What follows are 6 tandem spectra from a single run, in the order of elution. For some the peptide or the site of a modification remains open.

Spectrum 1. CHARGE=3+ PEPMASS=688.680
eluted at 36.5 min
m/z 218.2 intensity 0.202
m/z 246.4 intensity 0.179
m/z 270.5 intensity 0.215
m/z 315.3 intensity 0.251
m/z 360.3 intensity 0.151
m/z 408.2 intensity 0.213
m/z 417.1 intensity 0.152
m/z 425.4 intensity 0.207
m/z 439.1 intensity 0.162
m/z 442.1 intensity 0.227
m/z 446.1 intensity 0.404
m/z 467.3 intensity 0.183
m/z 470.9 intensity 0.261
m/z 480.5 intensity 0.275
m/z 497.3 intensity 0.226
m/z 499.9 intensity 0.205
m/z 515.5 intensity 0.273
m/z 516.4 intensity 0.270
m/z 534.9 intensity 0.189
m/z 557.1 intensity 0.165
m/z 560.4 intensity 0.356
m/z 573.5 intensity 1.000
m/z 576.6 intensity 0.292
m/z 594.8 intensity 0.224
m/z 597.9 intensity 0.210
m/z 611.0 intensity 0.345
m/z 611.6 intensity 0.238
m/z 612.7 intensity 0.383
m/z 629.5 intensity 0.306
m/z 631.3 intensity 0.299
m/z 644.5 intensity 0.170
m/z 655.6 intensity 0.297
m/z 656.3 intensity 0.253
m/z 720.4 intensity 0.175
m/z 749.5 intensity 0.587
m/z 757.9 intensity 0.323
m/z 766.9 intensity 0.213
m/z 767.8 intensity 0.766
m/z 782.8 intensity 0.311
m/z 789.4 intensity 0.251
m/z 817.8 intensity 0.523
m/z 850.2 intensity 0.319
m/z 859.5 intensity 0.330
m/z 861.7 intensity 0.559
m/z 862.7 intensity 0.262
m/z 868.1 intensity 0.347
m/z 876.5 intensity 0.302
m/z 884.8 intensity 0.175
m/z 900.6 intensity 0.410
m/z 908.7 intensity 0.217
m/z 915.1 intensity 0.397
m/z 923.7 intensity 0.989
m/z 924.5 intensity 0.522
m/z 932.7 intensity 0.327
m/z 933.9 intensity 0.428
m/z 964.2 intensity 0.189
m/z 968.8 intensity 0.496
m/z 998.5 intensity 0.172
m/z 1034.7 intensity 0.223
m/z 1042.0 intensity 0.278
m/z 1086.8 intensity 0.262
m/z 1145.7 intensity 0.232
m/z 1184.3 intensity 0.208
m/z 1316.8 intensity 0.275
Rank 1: KAETTPSGQEGTSSAGKVEAK selected as M+1, tentative, 60% or KAETTPSGQ(deam)EGTSSAGKVEAK, doubtful, 20%
The extra dalton could be deamidation or an isotope peak.
Marked peaks for the leading candidate:
923.7	b19²⁺
817.8	y17²⁺
900.6	b9
446.1	y4
868.1	y18²⁺
932.7	y19²⁺
876.5	y9
631.3	y6
515.5	b10²⁺
789.4	y8
766.9	y16²⁺
218.2	y2
534.9	b11-H2O²⁺

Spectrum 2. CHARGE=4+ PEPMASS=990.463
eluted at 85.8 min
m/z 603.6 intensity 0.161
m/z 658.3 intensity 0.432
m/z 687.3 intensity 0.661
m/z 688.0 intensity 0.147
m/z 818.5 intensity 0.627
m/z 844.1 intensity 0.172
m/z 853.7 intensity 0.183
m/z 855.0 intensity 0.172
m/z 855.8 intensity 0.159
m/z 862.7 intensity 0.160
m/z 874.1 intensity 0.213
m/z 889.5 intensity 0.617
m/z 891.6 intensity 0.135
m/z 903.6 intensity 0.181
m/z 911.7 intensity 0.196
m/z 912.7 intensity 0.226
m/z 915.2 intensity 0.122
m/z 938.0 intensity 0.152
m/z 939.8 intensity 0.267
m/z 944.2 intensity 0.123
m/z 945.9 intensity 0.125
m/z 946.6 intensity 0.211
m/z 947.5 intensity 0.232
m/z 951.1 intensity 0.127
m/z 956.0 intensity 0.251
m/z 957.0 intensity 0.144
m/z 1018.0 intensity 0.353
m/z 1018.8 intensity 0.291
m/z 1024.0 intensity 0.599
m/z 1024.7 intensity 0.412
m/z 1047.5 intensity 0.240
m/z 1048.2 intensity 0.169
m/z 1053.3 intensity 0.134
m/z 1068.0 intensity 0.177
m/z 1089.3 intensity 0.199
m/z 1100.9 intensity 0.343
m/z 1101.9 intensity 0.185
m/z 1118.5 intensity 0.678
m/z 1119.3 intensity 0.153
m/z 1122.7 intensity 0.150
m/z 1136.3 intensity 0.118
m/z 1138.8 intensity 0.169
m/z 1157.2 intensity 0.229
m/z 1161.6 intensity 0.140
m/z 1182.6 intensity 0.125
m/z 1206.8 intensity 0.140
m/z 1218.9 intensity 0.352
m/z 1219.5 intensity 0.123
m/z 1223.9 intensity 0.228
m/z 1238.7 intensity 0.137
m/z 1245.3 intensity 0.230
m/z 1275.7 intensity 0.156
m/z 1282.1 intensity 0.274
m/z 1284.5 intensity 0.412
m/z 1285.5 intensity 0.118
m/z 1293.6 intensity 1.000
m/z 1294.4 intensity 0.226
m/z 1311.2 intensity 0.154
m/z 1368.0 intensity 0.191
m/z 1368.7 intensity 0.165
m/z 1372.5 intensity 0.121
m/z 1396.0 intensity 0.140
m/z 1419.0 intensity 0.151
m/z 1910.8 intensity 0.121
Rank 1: KPSPSQGPSGAGATN(deam)GPTETSPKPPGPTPADAEAC(cam)PAWER selected as M+2, fairly confident, 85%
Mods: deamidation on N15 and carbamidomethylation on C35
Formula: C168H258N48O61S
Protein match: Microtubule associated protein 1A (MAP1A, A0A3Q1M9Z4)
Protein positions: 2670-2709
Protein's organism: Bos taurus
Marked peaks:
1118.5	y21²⁺
818.5	y6
889.5	y7
1024.0	b33³⁺ or y19²⁺
658.3	y5
1218.9	b38³⁺
1100.9	b35³⁺
1282.1	y24²⁺
956.0	b21²⁺
1047.5	b34³⁺
912.7	b20²⁺
874.1	y25³⁺
911.7	y17²⁺
1368.0	y26²⁺
903.6	b20-H2O²⁺
1068.0	y20²⁺
855.0	y24³⁺
1275.7	y11
1122.7	b13
945.9	y27³⁺
1182.6	y22²⁺
1372.5	y12

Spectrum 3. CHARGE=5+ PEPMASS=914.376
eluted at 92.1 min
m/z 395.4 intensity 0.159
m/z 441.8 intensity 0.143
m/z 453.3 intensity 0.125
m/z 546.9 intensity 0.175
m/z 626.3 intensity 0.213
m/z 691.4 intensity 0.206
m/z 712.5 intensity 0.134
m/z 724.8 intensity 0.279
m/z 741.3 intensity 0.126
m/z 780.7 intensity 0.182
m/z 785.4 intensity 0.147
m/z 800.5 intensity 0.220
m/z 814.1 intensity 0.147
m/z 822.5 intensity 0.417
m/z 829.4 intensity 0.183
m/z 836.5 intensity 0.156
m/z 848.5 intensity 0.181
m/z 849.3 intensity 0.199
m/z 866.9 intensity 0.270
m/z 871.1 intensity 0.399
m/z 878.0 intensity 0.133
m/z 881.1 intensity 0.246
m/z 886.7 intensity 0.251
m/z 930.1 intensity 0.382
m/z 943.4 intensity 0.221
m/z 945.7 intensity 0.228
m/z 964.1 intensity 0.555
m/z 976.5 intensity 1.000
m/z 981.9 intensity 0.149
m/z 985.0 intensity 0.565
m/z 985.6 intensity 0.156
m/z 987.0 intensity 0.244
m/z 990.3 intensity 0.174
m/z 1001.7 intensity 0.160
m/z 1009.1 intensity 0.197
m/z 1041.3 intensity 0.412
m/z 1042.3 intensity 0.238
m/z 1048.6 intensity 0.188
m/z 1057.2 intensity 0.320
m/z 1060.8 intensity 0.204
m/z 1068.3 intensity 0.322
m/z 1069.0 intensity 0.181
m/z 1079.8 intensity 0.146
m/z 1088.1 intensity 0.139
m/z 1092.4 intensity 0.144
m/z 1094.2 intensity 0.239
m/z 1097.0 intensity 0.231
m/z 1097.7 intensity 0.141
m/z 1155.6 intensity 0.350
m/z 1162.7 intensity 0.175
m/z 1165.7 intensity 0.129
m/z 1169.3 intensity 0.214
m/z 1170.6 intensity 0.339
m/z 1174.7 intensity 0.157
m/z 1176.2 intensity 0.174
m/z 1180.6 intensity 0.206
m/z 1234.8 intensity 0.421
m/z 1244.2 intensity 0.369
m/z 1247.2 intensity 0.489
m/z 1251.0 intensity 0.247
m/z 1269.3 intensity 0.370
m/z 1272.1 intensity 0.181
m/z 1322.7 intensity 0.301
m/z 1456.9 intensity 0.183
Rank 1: SSQVDLSHSKQDEEQEVWDEEINNDDDDDC(cam)KDDEDEVR selected as M+1, tentative, 60%
Marked peaks:
985.0	y16²⁺
964.1	b17²⁺
1234.8	b21-H2O²⁺
1041.3	y17²⁺
871.1	y14²⁺
1269.3	b32³⁺
1170.6	y19²⁺
1057.2	b18²⁺
881.1	y21³⁺
943.4	b24³⁺
1180.6	b11-NH3
1165.7	y9

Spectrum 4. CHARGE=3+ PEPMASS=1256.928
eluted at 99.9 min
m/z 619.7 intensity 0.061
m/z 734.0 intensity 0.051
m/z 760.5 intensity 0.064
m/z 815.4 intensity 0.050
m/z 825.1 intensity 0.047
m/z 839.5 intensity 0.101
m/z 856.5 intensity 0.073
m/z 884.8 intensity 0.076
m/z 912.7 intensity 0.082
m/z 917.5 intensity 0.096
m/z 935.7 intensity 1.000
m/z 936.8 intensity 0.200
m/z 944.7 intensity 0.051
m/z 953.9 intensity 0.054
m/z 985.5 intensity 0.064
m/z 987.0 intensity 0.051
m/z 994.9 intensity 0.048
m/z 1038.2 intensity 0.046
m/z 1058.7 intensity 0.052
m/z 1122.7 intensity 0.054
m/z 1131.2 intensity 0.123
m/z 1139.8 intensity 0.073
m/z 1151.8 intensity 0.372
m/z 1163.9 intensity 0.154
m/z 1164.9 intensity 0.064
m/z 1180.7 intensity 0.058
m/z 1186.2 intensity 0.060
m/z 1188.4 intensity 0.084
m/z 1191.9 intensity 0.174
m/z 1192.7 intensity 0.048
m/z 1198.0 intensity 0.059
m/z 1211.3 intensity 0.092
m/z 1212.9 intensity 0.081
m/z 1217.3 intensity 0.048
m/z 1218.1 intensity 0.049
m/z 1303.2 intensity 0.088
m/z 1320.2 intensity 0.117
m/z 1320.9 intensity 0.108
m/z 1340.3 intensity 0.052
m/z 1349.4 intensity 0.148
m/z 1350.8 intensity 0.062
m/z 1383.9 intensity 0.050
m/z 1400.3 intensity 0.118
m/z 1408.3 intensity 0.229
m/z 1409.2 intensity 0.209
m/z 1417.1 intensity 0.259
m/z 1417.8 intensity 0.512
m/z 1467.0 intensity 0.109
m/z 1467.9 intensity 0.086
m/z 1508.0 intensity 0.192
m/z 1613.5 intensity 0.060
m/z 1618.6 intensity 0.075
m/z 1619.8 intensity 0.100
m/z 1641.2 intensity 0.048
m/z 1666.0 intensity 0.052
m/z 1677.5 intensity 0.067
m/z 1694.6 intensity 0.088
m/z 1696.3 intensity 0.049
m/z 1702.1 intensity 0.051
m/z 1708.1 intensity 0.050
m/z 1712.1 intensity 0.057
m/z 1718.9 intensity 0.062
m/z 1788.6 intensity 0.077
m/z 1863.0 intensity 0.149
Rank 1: HGGYKPTDEHKTDLNPDNLQGGDDLDPNYVLSSR selected as M+1, fairly confident, 85%
Mods: none
Formula: C160H243N47O59
Protein match: Creatine kinase B-type (CKB, Q5EA61)
Protein positions: 97-130
Protein's organism: Bos taurus
Marked peaks:
935.7	y8
1151.8	y21²⁺
1417.1	b26²⁺
1408.3	b26-H2O²⁺
936.8	y8 iso1
1508.0	y14
1163.9	y10
1863.0	y17
1131.2	b20²⁺
1467.0	b13
839.5	b8-NH3
1211.3	y33³⁺
1303.2	b24²⁺
1467.9	b13 iso1
1188.4	b22²⁺
1788.6	b33-H2O²⁺
856.5	b8
1677.5	y30²⁺
985.5	b9
1164.9	y10 iso1
1350.8	b25-H2O²⁺
1613.5	y29²⁺
953.9	b17²⁺
1122.7	b10
1666.0	a15
734.0	b13²⁺
944.7	b17-H2O²⁺
1038.2	y19²⁺

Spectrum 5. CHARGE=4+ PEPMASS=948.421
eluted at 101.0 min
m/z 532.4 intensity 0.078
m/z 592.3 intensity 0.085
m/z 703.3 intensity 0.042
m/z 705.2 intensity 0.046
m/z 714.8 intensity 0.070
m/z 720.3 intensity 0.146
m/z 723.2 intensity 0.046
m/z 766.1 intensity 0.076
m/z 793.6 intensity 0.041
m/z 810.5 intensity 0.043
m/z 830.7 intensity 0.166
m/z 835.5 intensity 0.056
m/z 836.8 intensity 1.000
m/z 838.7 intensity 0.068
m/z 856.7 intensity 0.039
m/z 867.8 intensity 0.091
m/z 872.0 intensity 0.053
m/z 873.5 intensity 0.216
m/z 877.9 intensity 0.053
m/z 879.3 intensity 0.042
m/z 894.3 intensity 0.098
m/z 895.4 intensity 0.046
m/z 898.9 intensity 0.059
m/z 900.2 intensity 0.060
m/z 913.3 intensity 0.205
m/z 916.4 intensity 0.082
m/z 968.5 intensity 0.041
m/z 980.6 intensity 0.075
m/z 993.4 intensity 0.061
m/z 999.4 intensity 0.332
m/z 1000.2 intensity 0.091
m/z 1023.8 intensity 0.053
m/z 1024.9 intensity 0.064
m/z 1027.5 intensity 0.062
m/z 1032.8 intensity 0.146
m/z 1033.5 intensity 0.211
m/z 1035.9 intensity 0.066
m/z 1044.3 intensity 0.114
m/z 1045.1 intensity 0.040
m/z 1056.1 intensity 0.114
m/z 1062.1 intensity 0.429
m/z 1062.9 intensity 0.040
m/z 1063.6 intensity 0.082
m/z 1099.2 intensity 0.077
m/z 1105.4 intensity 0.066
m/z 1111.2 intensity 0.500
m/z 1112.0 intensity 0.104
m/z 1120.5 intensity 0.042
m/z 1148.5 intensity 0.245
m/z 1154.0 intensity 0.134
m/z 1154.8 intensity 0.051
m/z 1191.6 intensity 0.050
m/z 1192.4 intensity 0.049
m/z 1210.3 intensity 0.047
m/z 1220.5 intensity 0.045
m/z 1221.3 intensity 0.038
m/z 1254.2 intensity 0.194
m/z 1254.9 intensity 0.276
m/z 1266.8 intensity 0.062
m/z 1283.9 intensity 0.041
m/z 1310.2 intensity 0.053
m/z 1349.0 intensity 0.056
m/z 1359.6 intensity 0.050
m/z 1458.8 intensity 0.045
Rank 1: MSLEFSTGDSTQPN(deam)GGLSHTGTPKPAGAPMDQPC(cam)C(cam)R, fairly confident, 90%
Mods: deamidation on N14, carbamidomethylation on C34 and carbamidomethylation on C35
Formula: C155H244N46O57S4
Protein match: SH3 domain containing GRB2 like 2, endophilin A1 (SH3GL2, Q08DX1)
Protein positions: 261-296
Protein's organism: Bos taurus
Marked peaks:
836.8	y24³⁺
1111.2	y32³⁺
1062.1	y31³⁺
999.4	y29³⁺
1148.5	y22²⁺
1254.2	y24²⁺
720.3	y5
1154.0	y33³⁺
867.8	b26³⁺
592.3	y4
1063.6	y8
872.0	y16²⁺
1359.6	y12
1191.6	y10
703.3	y5-NH3
968.5	b9

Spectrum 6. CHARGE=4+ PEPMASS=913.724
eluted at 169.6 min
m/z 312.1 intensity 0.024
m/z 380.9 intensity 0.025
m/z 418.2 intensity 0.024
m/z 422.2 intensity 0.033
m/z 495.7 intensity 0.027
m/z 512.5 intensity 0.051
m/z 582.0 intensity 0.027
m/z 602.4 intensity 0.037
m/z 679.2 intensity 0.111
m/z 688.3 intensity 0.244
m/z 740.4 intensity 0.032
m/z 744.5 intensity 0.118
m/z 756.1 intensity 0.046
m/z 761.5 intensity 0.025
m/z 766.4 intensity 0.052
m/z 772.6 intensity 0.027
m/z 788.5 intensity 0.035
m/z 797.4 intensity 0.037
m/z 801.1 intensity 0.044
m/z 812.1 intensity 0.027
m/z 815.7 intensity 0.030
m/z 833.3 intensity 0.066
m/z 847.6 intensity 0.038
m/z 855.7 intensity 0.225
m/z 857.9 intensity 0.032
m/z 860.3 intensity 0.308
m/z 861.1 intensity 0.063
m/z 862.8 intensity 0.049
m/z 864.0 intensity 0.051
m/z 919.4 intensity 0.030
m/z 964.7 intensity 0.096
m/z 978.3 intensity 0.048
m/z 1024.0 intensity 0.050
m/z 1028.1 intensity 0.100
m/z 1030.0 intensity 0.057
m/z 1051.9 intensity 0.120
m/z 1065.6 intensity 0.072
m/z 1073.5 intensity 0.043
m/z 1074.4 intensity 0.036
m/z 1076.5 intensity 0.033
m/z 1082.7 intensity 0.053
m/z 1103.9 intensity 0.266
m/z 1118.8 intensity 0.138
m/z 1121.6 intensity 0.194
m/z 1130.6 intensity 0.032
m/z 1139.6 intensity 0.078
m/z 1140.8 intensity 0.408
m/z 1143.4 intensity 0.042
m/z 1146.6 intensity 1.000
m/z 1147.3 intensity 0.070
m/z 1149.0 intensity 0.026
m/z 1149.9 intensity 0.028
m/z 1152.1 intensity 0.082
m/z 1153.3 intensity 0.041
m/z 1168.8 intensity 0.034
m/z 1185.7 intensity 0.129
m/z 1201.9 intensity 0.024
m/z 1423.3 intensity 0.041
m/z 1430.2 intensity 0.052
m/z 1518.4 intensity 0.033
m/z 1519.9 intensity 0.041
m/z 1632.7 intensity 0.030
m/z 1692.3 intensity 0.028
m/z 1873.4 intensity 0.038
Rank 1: TIQNNFFDSSKQEAIDVLLLGNTLN(deam)SDLADKAR, doubtful, 35% or TIQNNFFDSSKQEAIDVLLLGN(deam)TLNSDLADKAR, doubtful, 25% or TIQNNFFDSSKQ(deam)EAIDVLLLGNTLNSDLADKAR, doubtful, 10% or TIQNNFFDSSKQEAIDVLLLGNTLNSDLADKAR selected as M+1, doubtful, 5%
Marked peaks for the leading candidate:
1146.6	y31³⁺
1140.8	y31-H2O³⁺
1103.9	y30³⁺
688.3	y13²⁺
1121.6	y21²⁺
1185.7	y22²⁺
1028.1	y28³⁺
964.7	y18²⁺
1082.7	b19²⁺
1073.5	b19-H2O²⁺
847.6	b7-H2O
788.5	y7
857.9	y16²⁺
495.7	y9²⁺

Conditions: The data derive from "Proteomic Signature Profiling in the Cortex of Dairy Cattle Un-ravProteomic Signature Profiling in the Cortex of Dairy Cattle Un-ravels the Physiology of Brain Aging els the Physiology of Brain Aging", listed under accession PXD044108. The sample is from Bos taurus. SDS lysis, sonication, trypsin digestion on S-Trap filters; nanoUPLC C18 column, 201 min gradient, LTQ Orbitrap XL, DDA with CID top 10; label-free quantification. Enzyme: trypsin. These are CID spectra. The fragment scans are low resolution (about ±0.5 m/z).